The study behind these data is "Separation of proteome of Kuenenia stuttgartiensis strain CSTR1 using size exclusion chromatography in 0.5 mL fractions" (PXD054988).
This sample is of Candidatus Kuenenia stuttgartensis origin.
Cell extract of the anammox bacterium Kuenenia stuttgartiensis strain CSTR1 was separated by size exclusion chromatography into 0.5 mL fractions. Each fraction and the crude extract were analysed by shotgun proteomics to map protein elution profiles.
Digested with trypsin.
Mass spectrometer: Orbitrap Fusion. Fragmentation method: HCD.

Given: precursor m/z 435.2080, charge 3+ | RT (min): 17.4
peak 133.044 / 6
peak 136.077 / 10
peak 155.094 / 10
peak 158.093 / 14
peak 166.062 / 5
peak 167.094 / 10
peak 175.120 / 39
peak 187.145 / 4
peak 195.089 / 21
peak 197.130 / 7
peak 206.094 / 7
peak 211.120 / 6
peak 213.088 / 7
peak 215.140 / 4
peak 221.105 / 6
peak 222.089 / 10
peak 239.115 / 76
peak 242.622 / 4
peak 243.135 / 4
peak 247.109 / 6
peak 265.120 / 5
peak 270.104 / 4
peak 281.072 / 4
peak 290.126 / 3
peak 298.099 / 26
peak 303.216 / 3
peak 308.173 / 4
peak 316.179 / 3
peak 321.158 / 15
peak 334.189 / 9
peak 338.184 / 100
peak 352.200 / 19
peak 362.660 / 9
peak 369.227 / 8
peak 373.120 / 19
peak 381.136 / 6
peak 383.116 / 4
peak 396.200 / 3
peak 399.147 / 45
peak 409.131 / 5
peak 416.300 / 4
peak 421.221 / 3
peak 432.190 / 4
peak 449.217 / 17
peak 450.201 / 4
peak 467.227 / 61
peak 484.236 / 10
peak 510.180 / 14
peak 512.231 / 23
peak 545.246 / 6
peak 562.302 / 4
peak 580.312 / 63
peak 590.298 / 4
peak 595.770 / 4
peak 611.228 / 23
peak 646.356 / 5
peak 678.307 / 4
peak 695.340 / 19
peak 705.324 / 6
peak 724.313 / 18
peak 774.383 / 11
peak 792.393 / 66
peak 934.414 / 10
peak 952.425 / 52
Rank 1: ITHC[Carbamidomethyl]PDLEYR, 99%
Molecular formula: C56H86N16O18S; Theoretical neutral mass: 1302.6027 Da; Cleavages seen: 9 of 9; From protein: Glutamate synthase (NADPH) large chain (KsCSTR_24380, Q1Q3W5); Residues: 167-176; Protein's organism: Kuenenia stuttgartiensis; Stretches of unproven order: none
Explained peaks: 133.044 is C(cam) immonium, 136.077 is Y immonium, 158.093 is y(1)-NH3+, 175.120 is y(1)+, 187.145 is a(2)+, 197.130 is b(2)-H2O+, 211.120 is internal TH-CO, 213.088 is internal PD, 215.140 is b(2)+, 221.105 is internal TH-H2O, 239.115 is internal TH, 243.135 is internal LE, 270.104 is internal HC[Carbamidomethyl]-CO, 298.099 is internal HC[Carbamidomethyl], 321.158 is y(2)-NH3+, 334.189 is b(3)-H2O+, 338.184 is y(2)+, 352.200 is b(3)+, 362.660 is b(6)++, 373.120 is internal C[Carbamidomethyl]PD, 381.136 is internal THC[Carbamidomethyl]-H2O, 399.147 is internal THC[Carbamidomethyl], 449.217 is y(3)-H2O+, 450.201 is y(3)-NH3+, 467.227 is y(3)+, 484.236 is a(4)+, 510.180 is internal HC[Carbamidomethyl]PD, 512.231 is b(4)+, 545.246 is y(8)++, 562.302 is y(4)-H2O+, 580.312 is y(4)+, 595.770 is y(9)++, 678.307 is y(5)-NH3+, 695.340 is y(5)+, 724.313 is b(6)+, 774.383 is y(6)-H2O+, 792.393 is y(6)+, 934.414 is y(7)-H2O+, 952.425 is y(7)+